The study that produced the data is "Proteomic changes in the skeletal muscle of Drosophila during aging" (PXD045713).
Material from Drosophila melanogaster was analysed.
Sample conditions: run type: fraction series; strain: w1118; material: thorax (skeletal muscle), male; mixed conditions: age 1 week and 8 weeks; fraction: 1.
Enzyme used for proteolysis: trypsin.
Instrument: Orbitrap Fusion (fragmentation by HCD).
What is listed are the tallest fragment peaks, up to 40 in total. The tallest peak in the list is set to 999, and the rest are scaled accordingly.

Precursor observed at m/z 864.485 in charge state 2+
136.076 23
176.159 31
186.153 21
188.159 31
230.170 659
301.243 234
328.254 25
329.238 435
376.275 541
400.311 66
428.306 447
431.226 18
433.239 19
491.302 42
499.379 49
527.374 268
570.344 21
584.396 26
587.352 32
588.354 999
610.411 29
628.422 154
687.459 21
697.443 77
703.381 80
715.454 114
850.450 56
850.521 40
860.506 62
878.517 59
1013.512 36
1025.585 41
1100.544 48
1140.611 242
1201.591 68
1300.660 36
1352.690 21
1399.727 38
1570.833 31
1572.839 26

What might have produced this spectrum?
* (tmt)-VVVTSYFDPDK(tmt) - 99%

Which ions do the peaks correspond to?
imm. Y at 136.08, cleaved tag at 230.17, a1 at 301.24, b1 at 329.24, y1 at 376.28, a2 at 400.31, b2 at 428.31, y2 at 491.30, a3 at 499.38, b3 at 527.37, y3-H2O at 570.34, y3 at 588.35, b4-H2O at 610.41, b4 at 628.42, a5 at 687.46, b5-H2O at 697.44, y4 at 703.38, b5 at 715.45, y5 at 850.45, a6 at 850.52, b6-H2O at 860.51, b6 at 878.52, y6 at 1013.51, b7 at 1025.59, y7 at 1100.54, b8 at 1140.61, y8 at 1201.59, y9 at 1300.66, b10 at 1352.69, y10 at 1399.73

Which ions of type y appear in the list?
y1, y2, y3, y4, y5, y6, y7, y8, y9 and y10.

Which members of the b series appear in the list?
b1, b2, b3, b4, b5, b6, b7, b8 and b10.